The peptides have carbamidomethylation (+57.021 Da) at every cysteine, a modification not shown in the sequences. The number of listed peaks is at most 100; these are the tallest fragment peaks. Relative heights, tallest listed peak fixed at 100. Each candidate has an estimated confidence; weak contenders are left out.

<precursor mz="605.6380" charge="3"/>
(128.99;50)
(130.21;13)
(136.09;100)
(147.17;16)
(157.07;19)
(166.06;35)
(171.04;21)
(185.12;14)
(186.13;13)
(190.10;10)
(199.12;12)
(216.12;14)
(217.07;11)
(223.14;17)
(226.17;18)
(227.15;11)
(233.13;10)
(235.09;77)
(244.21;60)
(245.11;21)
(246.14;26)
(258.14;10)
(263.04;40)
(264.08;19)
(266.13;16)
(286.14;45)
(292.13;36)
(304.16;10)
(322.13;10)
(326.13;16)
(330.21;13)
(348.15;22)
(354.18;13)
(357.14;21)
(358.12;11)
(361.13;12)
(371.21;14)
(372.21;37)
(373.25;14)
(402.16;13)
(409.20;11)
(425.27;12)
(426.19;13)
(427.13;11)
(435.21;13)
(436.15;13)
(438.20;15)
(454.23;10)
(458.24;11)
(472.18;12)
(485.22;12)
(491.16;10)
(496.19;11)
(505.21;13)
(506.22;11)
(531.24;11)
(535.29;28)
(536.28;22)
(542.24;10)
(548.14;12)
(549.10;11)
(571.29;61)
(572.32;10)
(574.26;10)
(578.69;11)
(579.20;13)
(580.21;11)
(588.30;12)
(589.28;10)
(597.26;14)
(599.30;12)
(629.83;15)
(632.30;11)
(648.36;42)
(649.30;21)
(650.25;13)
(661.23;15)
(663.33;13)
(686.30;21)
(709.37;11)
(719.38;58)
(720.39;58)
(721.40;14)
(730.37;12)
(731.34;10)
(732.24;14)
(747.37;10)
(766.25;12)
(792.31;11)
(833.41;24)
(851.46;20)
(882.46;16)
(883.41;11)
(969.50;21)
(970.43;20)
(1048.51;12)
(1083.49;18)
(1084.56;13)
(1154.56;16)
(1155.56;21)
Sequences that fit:
* N[Deamidated]M[Oxidation]IDGLANSYALYKPK 99%
Mods: deamidation on N1 and oxidation on M2; Formula: C81H127N19O26S; Monoisotopic mass: 1813.8920 Da; Precursor error: +0.1 ppm; Protein match: Nitrogenase molybdenum-iron protein beta chain (nifK, O84930); Species: Trichodesmium erythraeum; Measured neutral mass: 1813.892 Da; Residues whose order the peaks leave open: N1-M2
Peak assignments: y1-18 128.99, Y immonium 136.09, y1 147.17, a2 235.09, y2 244.21, b2 263.04, a3 348.15, y3-18 354.18, y3 372.21, y8^2+ 485.22, b4 491.16, y4 535.29, y9^2+ 542.24, b5 548.14, y5 648.36, y5 iso1 649.30, b6 661.23, y6 719.38, y13^2+ 720.39, b7 732.24, y7 882.46, y7 iso1 883.41, y8 969.50, y9 1083.49, y9 iso1 1084.56, y10 1154.56

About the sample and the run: The analysed material came from Trichodesmium erythraeum IMS101. The sample: strain: IMS101. Protease: trypsin. Spectrometer: Orbitrap Fusion. The fragment scans are low resolution (about ±0.5 m/z).